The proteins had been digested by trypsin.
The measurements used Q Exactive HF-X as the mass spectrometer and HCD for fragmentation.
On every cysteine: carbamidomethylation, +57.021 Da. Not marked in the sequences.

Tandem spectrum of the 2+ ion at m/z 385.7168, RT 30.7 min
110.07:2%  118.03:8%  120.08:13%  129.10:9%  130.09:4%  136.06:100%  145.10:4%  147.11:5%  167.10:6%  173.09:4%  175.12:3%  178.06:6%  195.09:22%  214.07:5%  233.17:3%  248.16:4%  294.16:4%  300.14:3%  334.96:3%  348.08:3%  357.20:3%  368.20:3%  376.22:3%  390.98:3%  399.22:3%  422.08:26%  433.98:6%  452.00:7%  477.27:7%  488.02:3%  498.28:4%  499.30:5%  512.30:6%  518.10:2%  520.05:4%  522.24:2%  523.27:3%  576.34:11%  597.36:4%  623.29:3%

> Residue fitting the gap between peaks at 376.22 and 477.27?
The step is 101.05; threonine (T) has residue mass 101.05 and matches it.

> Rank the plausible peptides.
GHVTGATK
Reliability: high

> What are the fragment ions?
mz,ion
110.07,imm. H
129.10,y1-H2O
130.09,y1-NH3
147.11,y1
167.10,a2
195.09,b2
248.16,y2
294.16,b3
357.20,y7 2+
376.22,y4
477.27,y5
523.27,b6
576.34,y6

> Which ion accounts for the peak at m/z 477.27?
The annotation at m/z 477.27 is y5, which stands for the last 5 residues (TGATK), charge 1+.

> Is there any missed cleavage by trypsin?
None present.

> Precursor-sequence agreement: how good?
The m/z calculates to 385.7114, so the error is +14.0 ppm.